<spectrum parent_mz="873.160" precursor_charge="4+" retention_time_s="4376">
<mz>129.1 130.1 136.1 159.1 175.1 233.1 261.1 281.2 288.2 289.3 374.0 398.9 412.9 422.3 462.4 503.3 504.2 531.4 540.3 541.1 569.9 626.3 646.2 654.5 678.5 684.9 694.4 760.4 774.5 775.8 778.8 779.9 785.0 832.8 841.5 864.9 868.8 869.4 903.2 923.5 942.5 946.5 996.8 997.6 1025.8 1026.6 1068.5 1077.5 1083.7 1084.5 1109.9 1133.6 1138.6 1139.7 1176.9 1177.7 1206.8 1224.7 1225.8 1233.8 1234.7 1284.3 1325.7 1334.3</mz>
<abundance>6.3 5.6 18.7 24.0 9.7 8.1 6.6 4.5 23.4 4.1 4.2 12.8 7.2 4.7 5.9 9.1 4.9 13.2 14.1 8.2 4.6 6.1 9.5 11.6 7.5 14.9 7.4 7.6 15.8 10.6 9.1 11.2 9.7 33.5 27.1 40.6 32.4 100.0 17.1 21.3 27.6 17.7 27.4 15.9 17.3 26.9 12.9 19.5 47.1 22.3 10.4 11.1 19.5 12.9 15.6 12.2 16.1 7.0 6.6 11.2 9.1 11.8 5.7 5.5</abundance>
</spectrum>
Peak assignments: 175.1 (y1) | 288.2 (y2) | 531.4 (y4) | 694.4 (y5) | 841.5 (y6) | 942.5 (y7) | 540.3 (y8++) | 774.5 (y11++) | 903.2 (y13++) | 646.2 (y14+++) | 1083.7 (y16++) | 1176.9 (y17++) | 785.0 (y17+++) | 1233.8 (y18++) | 1284.3 (y19++) | 996.8 (y23+++) | 1077.5 (y25+++) | 1109.9 (y26+++) | 261.1 (b2) | 503.3 (b4) | 923.5 (b8) | 462.4 (b8++) | 1138.6 (b10) | 569.9 (b10++) | 1224.7 (y18-H2O++) | 233.1 (a2) | 868.8 (parent-H2O++++) | 136.1 (imm. Y) | 159.1 (imm. W) | 1139.7 (b10 iso1)
Interpretation: YPIEHGIITNWDDMEKIW[+31.9898]HHTFYNELR
Probability correct: 0.80
Close rivals: something unlisted, 0.20
Measured neutral mass: 3488.611 Da

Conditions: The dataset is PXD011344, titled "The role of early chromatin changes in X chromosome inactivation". Species sampled: Mus musculus. Recorded for this sample: strain: TX1072 female embryonic stem cell line or derived clone; material: embryonic stem cell nuclear extract; extract: anti-FLAG immunoprecipitation, on-bead digest. Digested with trypsin. Which instrument and fragmentation? Orbitrap Fusion and HCD. The fragment scans are low resolution (about ±0.5 m/z).